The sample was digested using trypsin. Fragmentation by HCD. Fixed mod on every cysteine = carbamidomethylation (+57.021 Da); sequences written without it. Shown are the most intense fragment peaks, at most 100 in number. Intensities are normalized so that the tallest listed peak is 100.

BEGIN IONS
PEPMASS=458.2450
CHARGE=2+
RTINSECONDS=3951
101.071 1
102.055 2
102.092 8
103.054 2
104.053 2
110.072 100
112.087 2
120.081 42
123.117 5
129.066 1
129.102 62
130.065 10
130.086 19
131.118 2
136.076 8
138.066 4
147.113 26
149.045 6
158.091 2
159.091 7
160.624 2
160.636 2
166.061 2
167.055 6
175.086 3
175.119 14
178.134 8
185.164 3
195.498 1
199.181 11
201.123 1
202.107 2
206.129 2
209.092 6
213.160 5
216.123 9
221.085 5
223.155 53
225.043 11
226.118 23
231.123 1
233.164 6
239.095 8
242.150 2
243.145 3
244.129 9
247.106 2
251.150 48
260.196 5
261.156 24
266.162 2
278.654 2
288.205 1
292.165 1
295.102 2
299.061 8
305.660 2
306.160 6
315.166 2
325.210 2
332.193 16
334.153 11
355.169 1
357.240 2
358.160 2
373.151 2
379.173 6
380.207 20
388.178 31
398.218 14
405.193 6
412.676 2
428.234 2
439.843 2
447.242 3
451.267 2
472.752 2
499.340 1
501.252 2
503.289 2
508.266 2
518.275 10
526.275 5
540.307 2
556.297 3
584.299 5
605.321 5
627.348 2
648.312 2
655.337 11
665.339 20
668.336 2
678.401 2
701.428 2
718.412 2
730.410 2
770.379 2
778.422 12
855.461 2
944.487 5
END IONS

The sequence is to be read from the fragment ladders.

The precursor sits at m/z 458.2450 with charge 2+, so the neutral mass is 914.475 Da.

Series: y; read from: C-terminus; start: water plus a proton (19.018):
y1 147.113: +128.095 = K
y2 261.156: +114.043 = N
y3 332.193: +71.037 = A
y4 518.275: +186.082 = W
y5 665.339: +147.064 = F
y6 778.422: +113.083 = L/I
Step from the last y ion to MH+: 137.06 = H

Start at 1.007 (a proton) and follow the b series from the N-terminus:
b2 251.150: +250.143 = a gap that fits H + L/I (order open)
b3 398.218: +147.068 = F
b4 584.299: +186.081 = W
b5 655.337: +71.038 = A
Spacing between the final b ion and MH+ minus water: 242.14 = a gap that fits E + L/I, or K + N (order open)

So the match is HLFWANK, and its mass works out to 914.476 Da. Telling L from I takes more than these masses.

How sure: 0.99
Assigned peaks:
110.07: Imm-H
129.10: y1-H2O
223.16: a2
251.15: b2
120.08: Imm-F
147.11: y1
261.16: y2
380.21: b3-H2O
665.34: y5
130.09: y1-NH3
332.19: y3
398.22: b3
778.42: y6
334.15: internal-FW
655.34: b5
518.28: y4
244.13: y2-NH3
159.09: Imm-W
405.19: internal-FWA
306.16: internal-FW-CO
584.30: b4
243.15: y2-H2O
447.24: internal-LFW
648.31: y5-NH3
315.17: y3-NH3